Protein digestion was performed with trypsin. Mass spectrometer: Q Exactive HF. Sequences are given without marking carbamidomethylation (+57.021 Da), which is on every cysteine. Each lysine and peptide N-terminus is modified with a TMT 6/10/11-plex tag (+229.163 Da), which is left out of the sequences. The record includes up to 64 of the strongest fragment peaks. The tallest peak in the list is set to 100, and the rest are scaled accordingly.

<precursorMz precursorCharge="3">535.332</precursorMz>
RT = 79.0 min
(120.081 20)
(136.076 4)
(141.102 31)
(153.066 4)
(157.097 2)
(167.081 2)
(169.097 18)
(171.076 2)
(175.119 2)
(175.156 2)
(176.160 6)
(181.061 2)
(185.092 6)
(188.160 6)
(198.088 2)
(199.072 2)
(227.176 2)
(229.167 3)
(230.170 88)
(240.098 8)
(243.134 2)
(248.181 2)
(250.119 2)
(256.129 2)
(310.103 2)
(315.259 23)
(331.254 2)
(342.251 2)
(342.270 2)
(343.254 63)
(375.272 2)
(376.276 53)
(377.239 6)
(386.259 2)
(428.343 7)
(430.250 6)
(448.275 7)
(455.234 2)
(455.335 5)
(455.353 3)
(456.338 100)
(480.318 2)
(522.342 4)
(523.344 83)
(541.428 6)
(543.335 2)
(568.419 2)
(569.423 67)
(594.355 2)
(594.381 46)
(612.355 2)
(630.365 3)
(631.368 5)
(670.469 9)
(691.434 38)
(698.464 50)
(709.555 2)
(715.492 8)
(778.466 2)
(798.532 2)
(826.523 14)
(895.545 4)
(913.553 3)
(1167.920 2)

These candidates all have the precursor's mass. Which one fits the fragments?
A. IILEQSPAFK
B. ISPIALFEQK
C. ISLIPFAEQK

A
Matching b and y ions: 12 for A, 3 for B and 3 for C.

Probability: 99%
Ions assigned: 376.276: y1 +K | 523.344: y2 +F | 594.381: y3 +A | 691.434: y4 +P | 778.466: y5 +S | 631.368: y9++ | 343.254: b1 +I | 456.338: b2 +I | 569.423: b3 +L | 698.464: b4 +E | 826.523: b5 +Q | 913.553: b6 +S | 895.545: b6-H2O | 315.259: a1 | 428.343: a2 | 541.428: a3 | 670.469: a4 | 798.532: a5 | 141.102: PA-CO internal | 157.097: SP-CO internal | 167.081: SP-H2O internal | 169.097: PA internal | 185.092: SP internal | 227.176: IL internal | 243.134: LE internal | 256.129: SPA internal | 120.081: immonium F | 230.170: whole tag